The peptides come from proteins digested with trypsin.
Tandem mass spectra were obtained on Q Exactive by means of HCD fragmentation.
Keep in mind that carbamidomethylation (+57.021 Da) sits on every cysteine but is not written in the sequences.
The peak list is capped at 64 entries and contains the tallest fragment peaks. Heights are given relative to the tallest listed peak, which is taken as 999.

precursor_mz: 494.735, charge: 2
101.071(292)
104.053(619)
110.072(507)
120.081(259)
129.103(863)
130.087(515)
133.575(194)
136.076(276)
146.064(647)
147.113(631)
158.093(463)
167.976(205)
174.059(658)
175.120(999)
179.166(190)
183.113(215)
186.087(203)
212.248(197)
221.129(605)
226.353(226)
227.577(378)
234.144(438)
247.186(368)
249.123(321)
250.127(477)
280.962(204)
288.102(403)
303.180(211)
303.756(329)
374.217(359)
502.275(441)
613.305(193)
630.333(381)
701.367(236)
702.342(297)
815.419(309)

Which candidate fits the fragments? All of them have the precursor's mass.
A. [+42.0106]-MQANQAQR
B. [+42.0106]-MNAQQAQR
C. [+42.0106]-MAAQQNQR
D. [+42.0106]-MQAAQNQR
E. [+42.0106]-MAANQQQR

[+42.0106]-MNAQQAQR, choice B. How many b and y ions match? 6 for A, 9 for B, 4 for C, 4 for D and 4 for E.

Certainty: secure
What each peak is:
- imm Q, 101.071
- imm M, 104.053
- a1, 146.064
- y1-NH3, 158.093
- b1, 174.059
- y1, 175.120
- internal NA, 186.087
- b2, 288.102
- y2, 303.180
- y3, 374.217
- y4, 502.275
- y5-NH3, 613.305
- y5, 630.333
- y6, 701.367
- y7, 815.419